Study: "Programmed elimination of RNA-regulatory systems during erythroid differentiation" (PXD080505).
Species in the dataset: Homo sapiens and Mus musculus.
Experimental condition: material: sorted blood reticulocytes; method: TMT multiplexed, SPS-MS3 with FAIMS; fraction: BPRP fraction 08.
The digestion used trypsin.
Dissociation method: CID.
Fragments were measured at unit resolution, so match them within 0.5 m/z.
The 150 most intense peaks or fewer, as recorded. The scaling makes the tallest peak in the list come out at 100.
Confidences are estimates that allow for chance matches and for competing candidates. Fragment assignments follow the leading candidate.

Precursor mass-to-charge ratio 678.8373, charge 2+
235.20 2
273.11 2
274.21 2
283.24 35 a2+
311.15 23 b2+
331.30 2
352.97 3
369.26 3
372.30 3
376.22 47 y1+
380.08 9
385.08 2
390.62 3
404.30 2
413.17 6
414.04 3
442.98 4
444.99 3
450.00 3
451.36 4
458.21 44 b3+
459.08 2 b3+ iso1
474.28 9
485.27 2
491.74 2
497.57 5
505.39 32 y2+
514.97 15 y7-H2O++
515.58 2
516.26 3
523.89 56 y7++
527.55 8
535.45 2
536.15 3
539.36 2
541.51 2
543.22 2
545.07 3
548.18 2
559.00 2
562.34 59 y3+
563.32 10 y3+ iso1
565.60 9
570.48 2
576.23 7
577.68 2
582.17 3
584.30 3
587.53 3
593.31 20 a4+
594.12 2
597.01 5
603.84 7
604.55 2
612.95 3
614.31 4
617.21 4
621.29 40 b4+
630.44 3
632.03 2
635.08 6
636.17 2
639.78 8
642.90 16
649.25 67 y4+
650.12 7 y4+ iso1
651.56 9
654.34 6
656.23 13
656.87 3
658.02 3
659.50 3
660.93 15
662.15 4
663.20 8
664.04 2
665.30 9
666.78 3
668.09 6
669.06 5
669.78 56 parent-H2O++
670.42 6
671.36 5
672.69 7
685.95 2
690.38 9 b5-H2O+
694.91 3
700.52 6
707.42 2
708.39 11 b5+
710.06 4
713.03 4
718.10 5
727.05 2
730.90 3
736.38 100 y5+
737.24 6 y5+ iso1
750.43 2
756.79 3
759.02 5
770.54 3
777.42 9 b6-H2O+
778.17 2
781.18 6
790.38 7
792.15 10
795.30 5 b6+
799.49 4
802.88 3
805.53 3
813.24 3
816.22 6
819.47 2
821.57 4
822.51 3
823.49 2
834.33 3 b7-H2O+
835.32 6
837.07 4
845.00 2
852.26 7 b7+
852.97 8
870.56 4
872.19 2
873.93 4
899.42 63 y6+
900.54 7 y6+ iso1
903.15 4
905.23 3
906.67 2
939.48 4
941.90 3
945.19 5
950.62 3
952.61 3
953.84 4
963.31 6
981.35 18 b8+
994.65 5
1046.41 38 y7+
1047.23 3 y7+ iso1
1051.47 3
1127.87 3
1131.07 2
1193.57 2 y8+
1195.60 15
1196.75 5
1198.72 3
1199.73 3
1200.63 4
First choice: YFFYSSGEK(+229.16) (99%)
Molecular formula: C63[13C]4H90N11[15N]O18; Calculated mass: 1355.6601 Da; Backbone bonds with an ion: 8 of 8; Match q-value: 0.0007; Measured neutral mass: 1355.660 Da; Residues the ladder does not order: none